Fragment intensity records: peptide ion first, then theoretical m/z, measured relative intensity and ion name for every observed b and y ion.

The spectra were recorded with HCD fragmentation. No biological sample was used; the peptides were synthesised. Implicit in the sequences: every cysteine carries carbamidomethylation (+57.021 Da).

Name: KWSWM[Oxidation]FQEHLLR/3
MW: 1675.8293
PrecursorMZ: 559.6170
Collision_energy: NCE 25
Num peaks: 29
175.119 127 y1
269.677 127 y4^2+
288.203 127 y2
315.182 109 b2
334.198 36 y5^2+
368.168 54 b5^2+
398.227 36 y6^2+
401.287 182 y3
402.214 36 b3
471.761 73 y7^2+
505.731 18 b7^2+
538.346 272 y4
545.279 145 y8^2+
570.253 36 b8^2+
588.293 36 b4
638.319 218 y9^2+
638.782 54 b9^2+
667.389 236 y5
681.835 963 y10^2+
695.324 54 b10^2+
735.328 73 b5
751.866 36 b11^2+
774.874 999 y11^2+
795.447 109 y6
882.397 36 b6
942.516 127 y7
1010.455 18 b7
1089.551 36 y8
1139.498 36 b8

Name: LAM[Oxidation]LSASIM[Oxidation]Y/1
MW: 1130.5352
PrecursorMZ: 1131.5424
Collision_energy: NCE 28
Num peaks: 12
329.117 979 y2
332.164 999 b3
442.201 210 y3
445.248 290 b4
529.233 160 y4
532.280 440 b5
600.270 150 y5
603.317 390 b6
687.302 200 y6
690.349 400 b7
800.386 90 y7
803.433 130 b8

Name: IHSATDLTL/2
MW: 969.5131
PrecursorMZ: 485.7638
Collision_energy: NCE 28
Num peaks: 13
132.102 569 y1
233.150 679 y2
251.150 260 b2
313.151 50 b6^2+
338.182 70 b3
369.693 40 b7^2+
409.219 40 b4
420.217 270 b8^2+
510.267 50 b5
625.294 879 b6
720.377 220 y7
738.378 999 b7
839.426 320 b8

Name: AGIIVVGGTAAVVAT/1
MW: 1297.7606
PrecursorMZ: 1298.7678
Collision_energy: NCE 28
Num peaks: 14
242.150 50 b3
355.234 110 b4
454.302 370 b5
553.371 340 b6
610.392 110 b7
667.414 90 b8
746.404 40 y9
768.461 350 b9
839.499 340 b10
845.473 50 y10
910.536 999 b11
1009.604 749 b12
1108.672 320 b13
1179.710 120 b14

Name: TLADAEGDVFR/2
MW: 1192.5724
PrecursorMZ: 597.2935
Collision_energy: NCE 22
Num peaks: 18
175.119 30 y1
215.139 999 b2
286.176 230 b3
322.187 60 y2
397.196 20 y7^2+
401.203 140 b4
421.256 40 y3
472.240 80 b5
490.228 130 y9^2+
536.283 30 y4
546.770 60 y10^2+
593.304 280 y5
601.283 70 b6
722.347 210 y6
773.331 10 b8
793.384 170 y7
908.411 270 y8
979.448 789 y9

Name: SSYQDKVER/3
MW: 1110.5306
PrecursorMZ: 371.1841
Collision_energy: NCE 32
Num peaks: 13
175.071 180 b2
175.119 460 y1
266.166 70 y4^2+
304.162 340 y2
323.680 70 y5^2+
355.161 30 b6^2+
387.709 110 y6^2+
403.230 559 y3
469.241 270 y7^2+
512.757 130 y8^2+
531.325 649 y4
646.352 999 y5
774.410 539 y6

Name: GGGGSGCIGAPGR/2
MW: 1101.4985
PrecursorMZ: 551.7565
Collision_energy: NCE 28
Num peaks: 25
115.050 20 b2
172.072 30 b3
175.119 30 y1
229.093 70 b4
232.140 40 y2
316.125 90 b5
329.193 959 y3
365.687 20 y7^2+
373.147 30 b6
400.230 180 y4
437.714 20 y9^2+
457.252 999 y5
466.224 30 y10^2+
494.735 70 y11^2+
523.246 30 y12^2+
533.177 50 b7
570.336 390 y6
646.261 80 b8
703.283 20 b9
730.366 190 y7
774.320 130 b10
787.388 390 y8
874.420 150 y9
931.441 30 y10
988.463 20 y11

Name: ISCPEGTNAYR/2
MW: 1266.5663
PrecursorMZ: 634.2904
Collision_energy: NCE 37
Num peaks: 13
175.119 110 y1
201.123 30 b2
338.182 20 y2
409.219 30 y3
454.217 180 y8^2+
523.262 40 y4
534.232 40 y9^2+
624.310 50 y5
681.331 370 y6
810.374 230 y7
907.427 999 y8
1067.458 90 y9
1154.490 130 y10

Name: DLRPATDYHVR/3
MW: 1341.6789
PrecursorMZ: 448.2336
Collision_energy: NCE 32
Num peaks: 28
175.119 340 y1
193.113 30 b3^2+
206.127 929 y3^2+
229.118 60 b2
241.640 10 b4^2+
274.187 769 y2
277.158 30 b5^2+
287.658 899 y4^2+
327.682 10 b6^2+
345.172 80 y5^2+
385.219 330 b3
395.696 40 y6^2+
411.246 999 y3
431.214 20 y7^2+
479.741 80 y8^2+
482.272 10 b4
535.257 20 b9^2+
553.309 270 b5
557.791 130 y9^2+
574.310 390 y4
614.333 30 y10^2+
654.357 390 b6
689.337 220 y5
769.384 779 b7
790.384 80 y6
861.421 40 y7
932.447 90 b8
958.474 10 y8

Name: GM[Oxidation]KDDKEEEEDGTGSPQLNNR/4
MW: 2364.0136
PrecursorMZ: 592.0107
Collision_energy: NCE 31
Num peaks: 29
175.119 40 y1
205.064 50 b2
258.648 20 y4^2+
289.162 40 y2
371.204 999 y6^2+
403.205 390 y3
414.720 30 y7^2+
448.186 30 b4
475.200 20 b8^2+
494.196 10 b13^3+
516.289 789 y4
539.721 30 b9^2+
542.214 10 b15^3+
563.213 50 b5
574.565 30 b16^3+
604.243 40 b10^2+
644.347 380 y5
661.756 70 b11^2+
690.267 70 b12^2+
740.791 60 b13^2+
741.400 410 y6
769.302 100 b14^2+
812.818 120 b15^2+
820.351 20 b7
828.432 10 y7
885.454 20 y8
925.373 20 b17^2+
949.393 10 b8
1078.436 10 b9